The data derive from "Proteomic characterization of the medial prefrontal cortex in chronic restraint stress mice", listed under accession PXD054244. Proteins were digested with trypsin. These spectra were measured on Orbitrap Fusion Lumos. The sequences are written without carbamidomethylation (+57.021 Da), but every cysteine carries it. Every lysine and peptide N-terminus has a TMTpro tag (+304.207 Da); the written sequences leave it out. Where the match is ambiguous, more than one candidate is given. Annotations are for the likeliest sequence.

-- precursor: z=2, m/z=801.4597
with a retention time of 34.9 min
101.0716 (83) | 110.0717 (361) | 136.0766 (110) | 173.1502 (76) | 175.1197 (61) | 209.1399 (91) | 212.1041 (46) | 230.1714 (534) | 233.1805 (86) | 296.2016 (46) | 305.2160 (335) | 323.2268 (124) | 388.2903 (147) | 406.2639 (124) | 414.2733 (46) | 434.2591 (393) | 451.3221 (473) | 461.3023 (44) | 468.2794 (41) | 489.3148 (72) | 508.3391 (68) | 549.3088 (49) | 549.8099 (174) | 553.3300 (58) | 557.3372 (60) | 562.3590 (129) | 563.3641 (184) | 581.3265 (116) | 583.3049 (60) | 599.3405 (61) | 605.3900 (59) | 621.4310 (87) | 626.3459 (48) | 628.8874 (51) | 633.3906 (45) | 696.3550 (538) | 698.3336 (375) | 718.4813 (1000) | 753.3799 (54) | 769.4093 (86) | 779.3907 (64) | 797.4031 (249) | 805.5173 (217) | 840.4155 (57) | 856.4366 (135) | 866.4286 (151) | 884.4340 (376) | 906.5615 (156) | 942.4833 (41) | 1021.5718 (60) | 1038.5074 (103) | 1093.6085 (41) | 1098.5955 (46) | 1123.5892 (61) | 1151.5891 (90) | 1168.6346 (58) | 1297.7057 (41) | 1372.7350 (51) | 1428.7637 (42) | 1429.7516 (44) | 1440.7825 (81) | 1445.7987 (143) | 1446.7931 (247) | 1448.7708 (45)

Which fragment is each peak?
305.2160 [tag ion]; 406.2639 [a1]; 434.2591 [b1]; 451.3221 [y1]; 553.3300 [a2]; 581.3265 [b2]; 621.4310 [y3]; 696.3550 [b3]; 718.4813 [y4]; 769.4093 [a4]; 779.3907 [b4-H2O]; 797.4031 [b4]; 805.5173 [y5]; 856.4366 [a5]; 866.4286 [b5-H2O]; 884.4340 [b5]; 906.5615 [y6]; 1038.5074 [b7]; 1151.5891 [b8]

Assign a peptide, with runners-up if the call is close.
EFDTSPGLK (confidence 0.99)

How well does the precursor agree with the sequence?
The calculated m/z comes out at 801.4552, for an error of +5.7 ppm.